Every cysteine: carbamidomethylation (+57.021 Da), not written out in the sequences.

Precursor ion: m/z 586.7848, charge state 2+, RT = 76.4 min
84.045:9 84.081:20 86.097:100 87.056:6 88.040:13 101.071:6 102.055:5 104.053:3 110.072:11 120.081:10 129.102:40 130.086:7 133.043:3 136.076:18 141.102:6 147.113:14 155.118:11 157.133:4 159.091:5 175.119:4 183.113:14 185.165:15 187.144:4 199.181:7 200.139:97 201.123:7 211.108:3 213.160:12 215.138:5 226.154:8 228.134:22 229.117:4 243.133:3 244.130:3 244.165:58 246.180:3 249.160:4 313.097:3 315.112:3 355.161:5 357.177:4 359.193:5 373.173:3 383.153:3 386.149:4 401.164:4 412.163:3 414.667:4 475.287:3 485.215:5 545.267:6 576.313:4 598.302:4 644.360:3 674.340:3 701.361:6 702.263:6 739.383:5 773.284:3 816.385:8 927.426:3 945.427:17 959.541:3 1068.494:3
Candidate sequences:
* NIEDGVWDPK, probability 99%
Modifications: none
Error: +3.5 ppm
Cleavages seen: 7 of 9
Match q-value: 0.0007
Protein's organism: Nematostella vectensis
Measured neutral mass: 1171.555 Da
Ions assigned:
147.113: y1 +K
244.165: y2 +P
359.193: y3 +D
545.267: y4 +W
701.361: y6 +GV
816.385: y7 +D
945.427: y8 +E
228.134: b2 +NI
357.177: b3 +E
129.102: y1-H2O
130.086: y1-NH3
226.154: y2-H2O
927.426: y8-H2O
211.108: b2-NH3
87.056: a1
200.139: a2
215.138: internal IE-CO
243.133: internal IE
401.164: internal EDGV
84.045: E-H2O immonium
84.081: K-NH3 immonium
86.097: L/I immonium
88.040: D immonium
102.055: E immonium
159.091: W immonium

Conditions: The sample material stems from Nematostella vectensis. Enzyme used for proteolysis: trypsin. The measurements used Q Exactive as the mass spectrometer and HCD for fragmentation.